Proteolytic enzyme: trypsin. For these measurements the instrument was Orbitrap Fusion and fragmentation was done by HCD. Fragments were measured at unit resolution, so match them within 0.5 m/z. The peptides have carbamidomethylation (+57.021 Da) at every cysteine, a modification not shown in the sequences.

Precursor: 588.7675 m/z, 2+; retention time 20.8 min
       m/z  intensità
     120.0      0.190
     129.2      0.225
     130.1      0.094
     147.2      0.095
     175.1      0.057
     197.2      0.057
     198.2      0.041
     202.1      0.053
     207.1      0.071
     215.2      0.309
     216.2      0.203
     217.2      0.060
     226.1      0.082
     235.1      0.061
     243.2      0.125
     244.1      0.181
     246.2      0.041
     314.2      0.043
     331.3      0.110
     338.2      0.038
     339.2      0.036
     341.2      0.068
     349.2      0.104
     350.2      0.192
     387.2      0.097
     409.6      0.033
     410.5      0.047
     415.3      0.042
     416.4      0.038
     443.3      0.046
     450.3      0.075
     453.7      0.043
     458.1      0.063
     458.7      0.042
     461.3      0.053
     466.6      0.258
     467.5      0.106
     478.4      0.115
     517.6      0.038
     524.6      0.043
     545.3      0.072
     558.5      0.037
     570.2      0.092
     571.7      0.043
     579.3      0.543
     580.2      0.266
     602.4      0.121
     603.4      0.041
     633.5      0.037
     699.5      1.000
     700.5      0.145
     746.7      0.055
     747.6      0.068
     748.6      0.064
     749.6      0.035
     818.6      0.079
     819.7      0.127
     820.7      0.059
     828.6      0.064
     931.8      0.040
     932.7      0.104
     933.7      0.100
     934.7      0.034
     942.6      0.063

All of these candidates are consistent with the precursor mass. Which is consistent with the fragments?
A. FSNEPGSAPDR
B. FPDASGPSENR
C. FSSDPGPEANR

Choice A (FSNEPGSAPDR). b and y ions with a match: 12 for A, 6 for B and 3 for C.

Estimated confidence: 99%
Fragment ions: 175.1 [y1 +R], 387.2 [y3 +PD], 545.3 [y5 +SA], 602.4 [y6 +G], 699.5 [y7 +P], 350.2 [y7^2+], 828.6 [y8 +E], 942.6 [y9 +N], 235.1 [b2 +FS], 349.2 [b3 +N], 478.4 [b4 +E], 331.3 [b3-H2O], 461.3 [b4-NH3], 558.5 [b5-NH3], 207.1 [a2], 450.3 [a4], 579.3 [precursor-H2O^2+], 603.4 [y6 13C], 700.5 [y7 13C]